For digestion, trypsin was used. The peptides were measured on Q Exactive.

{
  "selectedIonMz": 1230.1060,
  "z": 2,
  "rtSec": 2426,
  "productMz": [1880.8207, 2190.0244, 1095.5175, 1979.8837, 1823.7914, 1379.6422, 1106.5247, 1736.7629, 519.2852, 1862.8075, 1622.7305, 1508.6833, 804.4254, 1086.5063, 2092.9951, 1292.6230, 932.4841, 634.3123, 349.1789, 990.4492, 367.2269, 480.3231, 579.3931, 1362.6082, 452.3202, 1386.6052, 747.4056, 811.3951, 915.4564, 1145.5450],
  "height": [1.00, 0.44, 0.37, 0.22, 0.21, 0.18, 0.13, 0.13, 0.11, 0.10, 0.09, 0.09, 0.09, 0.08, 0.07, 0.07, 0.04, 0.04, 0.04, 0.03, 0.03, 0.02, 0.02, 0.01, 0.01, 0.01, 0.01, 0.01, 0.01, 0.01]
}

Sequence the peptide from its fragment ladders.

Precursor at m/z 1230.1060 and 2+, hence neutral mass 2458.197 Da.

y series (read from the C-terminus; start 19.018, water plus a proton):
y? 349.1789: +330.1611 = a stretch of undetermined residues
y? 519.2852: +170.1063 = a mass that would fit A + V, or G + L/I
y? 634.3123: +115.0271 = D
y? 747.4056: +113.0933 = L/I
y? 804.4254: +57.0198 = G
y? 932.4841: +128.0587 = Q
y? 1106.5247: +174.0406 = a stretch of undetermined residues
y? 1292.6230: +186.0983 = W
y? 1379.6422: +87.0192 = S
y? 1508.6833: +129.0411 = E
y? 1622.7305: +114.0472 = N
y? 1736.7629: +114.0324 = N
y? 1823.7914: +87.0285 = S
y? 1880.8207: +57.0293 = G
y? 1979.8837: +99.0630 = V
y? 2190.0244: +210.1407 = a mass that would fit L/I + P
What is left from the last y ion to MH+: 269.18 = a mass that would fit L/I + R

b ladder (N-terminus first), start = proton (1.007):
b? 367.2269: +366.2196 = a stretch of undetermined residues
b? 480.3231: +113.0962 = L/I
b? 579.3931: +99.0700 = V

b 367.2269 plus y 2190.0244 differs from the neutral mass plus two protons by 97.04 = P

Combined: {269.18}PLVGSNNESW{174.0406}QGLD{170.1063}{330.1611}. These steps give only the mass of each gap. L = Leu or Ile.

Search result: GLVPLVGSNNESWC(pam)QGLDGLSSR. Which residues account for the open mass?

269.18: GLV, 269.174 by calculation
174.0406: C(pam), 174.046 by calculation
170.1063: GL, 170.106 by calculation
330.1611: SSR, 330.165 by calculation
Calculated mass 2458.191 Da; observed 2458.197 Da.

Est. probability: 0.90
Matched peaks: 349.18 = y3, 519.29 = y5, 634.31 = y6, 747.41 = y7, 804.43 = y8, 932.48 = y9, 1106.52 = y10, 1292.62 = y11, 1379.64 = y12, 1508.68 = y13, 1622.73 = y14, 1736.76 = y15, 1823.79 = y16, 1880.82 = y17, 1979.88 = y18, 990.45 = y18 2+, 2093.00 = y19, 2190.02 = y20, 1095.52 = y20 2+, 367.23 = b4, 480.32 = b5, 579.39 = b6, 915.46 = y9-NH3, 1362.61 = y12-NH3, 1862.81 = y17-H2O, 1086.51 = y20-H2O 2+, 452.32 = a5